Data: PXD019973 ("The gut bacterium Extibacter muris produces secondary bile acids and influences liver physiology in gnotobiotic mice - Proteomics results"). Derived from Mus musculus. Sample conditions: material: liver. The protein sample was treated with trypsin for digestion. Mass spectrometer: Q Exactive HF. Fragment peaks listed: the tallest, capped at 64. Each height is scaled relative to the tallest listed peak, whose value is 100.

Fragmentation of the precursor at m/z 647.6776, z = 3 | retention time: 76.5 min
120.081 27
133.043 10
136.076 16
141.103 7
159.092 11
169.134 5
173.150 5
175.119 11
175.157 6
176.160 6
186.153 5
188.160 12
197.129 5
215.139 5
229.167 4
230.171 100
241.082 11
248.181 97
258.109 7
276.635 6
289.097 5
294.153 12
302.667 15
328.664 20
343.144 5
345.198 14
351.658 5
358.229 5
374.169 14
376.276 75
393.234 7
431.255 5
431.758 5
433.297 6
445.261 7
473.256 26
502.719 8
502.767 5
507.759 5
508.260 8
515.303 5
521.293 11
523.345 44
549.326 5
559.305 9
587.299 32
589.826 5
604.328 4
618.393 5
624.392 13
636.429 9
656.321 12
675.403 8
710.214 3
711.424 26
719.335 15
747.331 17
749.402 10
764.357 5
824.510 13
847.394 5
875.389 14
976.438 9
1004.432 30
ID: (tmt)-DQNC(cam)QEILSTFK(tmt)
Conf.: near certain, 99%
Mods: a TMT 6/10/11-plex tag on the N-terminus, carbamidomethylation on C4 and a TMT 6/10/11-plex tag on K12
Formula: C78[13C]8H139N19[15N]2O27S
Calculated monoisotopic mass: 1940.0079 Da
Precursor mass error: +1.6 ppm
Explained intensity: 53%
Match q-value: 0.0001
Source protein: ADP-ribosyl cyclase/cyclic ADP-ribose hydrolase 1 (Cd38, P56528)
Position in protein: 83-94
Neutral mass: 1940.011 Da
Order taken from the database: none
Annotated peaks: 376.276 -> y1 +K(tmt) | 523.345 -> y2 +F | 624.392 -> y3 +T | 711.424 -> y4 +S | 824.510 -> y5 +L | 345.198 -> b1 +(tmt)-D | 473.256 -> b2 +Q | 587.299 -> b3 +N | 747.331 -> b4 +C(cam) | 875.389 -> b5 +Q | 1004.432 -> b6 +E | 445.261 -> a2 | 559.305 -> a3 | 719.335 -> a4 | 847.394 -> a5 | 976.438 -> a6 | 120.081 -> immonium F | 133.043 -> immonium C(cam) | 230.171 -> intact tag